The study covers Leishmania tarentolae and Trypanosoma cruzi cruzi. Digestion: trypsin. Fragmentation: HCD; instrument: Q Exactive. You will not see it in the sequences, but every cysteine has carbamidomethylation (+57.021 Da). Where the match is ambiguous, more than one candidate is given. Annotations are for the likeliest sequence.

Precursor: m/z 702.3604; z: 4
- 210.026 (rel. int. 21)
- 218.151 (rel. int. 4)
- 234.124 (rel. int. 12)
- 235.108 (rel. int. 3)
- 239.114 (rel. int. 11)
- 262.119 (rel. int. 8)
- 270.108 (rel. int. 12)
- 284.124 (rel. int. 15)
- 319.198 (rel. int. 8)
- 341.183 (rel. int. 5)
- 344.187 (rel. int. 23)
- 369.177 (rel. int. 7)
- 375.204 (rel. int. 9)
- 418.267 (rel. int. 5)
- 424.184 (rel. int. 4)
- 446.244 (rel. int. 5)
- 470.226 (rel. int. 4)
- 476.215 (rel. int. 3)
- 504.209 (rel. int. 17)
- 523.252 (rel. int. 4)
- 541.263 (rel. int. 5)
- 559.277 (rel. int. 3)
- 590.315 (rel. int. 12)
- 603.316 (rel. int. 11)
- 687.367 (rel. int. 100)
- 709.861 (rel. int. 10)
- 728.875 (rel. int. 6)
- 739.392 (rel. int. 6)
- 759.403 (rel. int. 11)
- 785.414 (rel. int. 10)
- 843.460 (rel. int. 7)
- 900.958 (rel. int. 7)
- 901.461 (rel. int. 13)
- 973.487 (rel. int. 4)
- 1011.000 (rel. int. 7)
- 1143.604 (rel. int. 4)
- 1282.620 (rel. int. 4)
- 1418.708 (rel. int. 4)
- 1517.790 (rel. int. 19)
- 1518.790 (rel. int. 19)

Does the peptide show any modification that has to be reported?
No, none.

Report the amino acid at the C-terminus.
It is lysine (K).

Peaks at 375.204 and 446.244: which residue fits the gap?
A gap of 71.040 fits alanine (A), residue mass 71.037.

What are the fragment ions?
y2 218.15, y3 319.20, y4 418.27, y6 590.32, y7 687.37, y7²⁺ 344.19, y9 843.46, b2 262.12, b3 375.20, b4 446.24, b7 739.39, b14 1418.71, b14²⁺ 709.86, b15 1517.79, b15²⁺ 759.40, b18²⁺ 900.96, b20²⁺ 1011.00, b19-H2O²⁺ 973.49, a2 234.12, TH internal 239.11, PGD internal 270.11, PAD internal 284.12, VPGD internal 369.18, PGDVT internal 470.23, PADYG internal 504.21, PGDVTA internal 541.26, b18²⁺ iso1 901.46, b15 iso1 1518.79

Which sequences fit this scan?
NFLAVGHPVSTHSAVPADYGVPGDVTAK
How sure: almost certain